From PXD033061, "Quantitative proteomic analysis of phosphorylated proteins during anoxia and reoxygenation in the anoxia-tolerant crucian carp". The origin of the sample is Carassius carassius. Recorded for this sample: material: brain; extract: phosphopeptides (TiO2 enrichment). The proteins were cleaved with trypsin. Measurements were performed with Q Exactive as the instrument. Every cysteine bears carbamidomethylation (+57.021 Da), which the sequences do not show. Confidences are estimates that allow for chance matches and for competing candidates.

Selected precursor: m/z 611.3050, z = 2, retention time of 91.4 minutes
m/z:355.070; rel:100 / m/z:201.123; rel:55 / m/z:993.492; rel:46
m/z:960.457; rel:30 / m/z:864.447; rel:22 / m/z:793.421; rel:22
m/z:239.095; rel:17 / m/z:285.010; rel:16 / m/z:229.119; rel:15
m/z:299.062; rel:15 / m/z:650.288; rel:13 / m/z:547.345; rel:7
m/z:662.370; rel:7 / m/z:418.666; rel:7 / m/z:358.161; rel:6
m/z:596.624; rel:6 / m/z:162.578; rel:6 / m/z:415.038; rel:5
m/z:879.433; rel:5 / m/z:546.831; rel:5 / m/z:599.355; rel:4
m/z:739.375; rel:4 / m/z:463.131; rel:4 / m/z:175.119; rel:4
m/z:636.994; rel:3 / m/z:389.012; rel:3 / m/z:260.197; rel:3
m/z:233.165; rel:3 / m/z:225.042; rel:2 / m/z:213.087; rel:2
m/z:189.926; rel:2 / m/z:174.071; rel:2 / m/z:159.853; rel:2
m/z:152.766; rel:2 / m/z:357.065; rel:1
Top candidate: DIEAMDSSILK
Posterior probability: 99%
Chemical formula: C51H88N12O20S
Calculated monoisotopic mass: 1220.5959 Da
Intensity explained: 41%
Cleavages seen: 6 of 10
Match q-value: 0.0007
Precursor neutral mass: 1220.595 Da
Fragment annotation:
y2	260.197
y5	547.345
y6	662.370
y7	793.421
y8	864.447
y9	993.492
b2	229.119
b3	358.161
a2	201.123